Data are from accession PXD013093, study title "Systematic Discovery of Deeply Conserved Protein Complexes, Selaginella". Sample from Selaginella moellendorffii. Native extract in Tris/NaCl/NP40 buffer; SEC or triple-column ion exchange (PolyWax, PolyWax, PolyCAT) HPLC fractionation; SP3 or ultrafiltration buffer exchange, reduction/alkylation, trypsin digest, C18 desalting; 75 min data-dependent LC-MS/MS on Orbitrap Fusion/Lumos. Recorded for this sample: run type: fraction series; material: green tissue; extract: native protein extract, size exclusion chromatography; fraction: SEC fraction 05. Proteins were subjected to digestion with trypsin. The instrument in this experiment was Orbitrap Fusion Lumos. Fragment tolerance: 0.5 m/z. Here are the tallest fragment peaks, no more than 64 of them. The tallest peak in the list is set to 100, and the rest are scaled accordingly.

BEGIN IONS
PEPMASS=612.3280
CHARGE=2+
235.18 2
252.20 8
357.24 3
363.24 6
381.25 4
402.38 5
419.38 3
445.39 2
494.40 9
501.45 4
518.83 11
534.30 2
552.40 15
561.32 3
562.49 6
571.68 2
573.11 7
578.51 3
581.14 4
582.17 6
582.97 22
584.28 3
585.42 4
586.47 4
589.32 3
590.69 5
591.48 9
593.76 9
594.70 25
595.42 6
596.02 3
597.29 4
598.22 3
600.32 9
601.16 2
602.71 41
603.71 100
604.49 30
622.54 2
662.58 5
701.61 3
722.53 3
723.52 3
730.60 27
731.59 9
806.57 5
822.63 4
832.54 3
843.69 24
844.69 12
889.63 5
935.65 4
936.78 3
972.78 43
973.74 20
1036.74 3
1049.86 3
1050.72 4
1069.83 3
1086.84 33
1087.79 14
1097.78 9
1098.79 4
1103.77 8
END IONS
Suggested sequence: HNEIQTVNIR
How sure: almost certain
Runners-up: none in contention
Precursor error: -0.3 ppm
Share of listed intensity explained: 59%
Bond coverage: 8 of 9
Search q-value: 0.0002
Order not fixed by the main ion series: N8-I9
Labelled peaks: 235.18 is b2-17 | 252.20 is b2 | 363.24 is b3-18 | 381.25 is b3 | 402.38 is y3 | 494.40 is b4 | 501.45 is y4 | 585.42 is y5-17 | 602.71 is y5 | 603.71 is precursor-18^2 | 622.54 is b5 | 723.52 is b6 | 730.60 is y6 | 731.59 is y6 isotope | 822.63 is b7 | 843.69 is y7 | 844.69 is y7 isotope | 972.78 is y8 | 973.74 is y8 isotope | 1049.86 is b9 | 1086.84 is y9 | 1087.79 is y9 isotope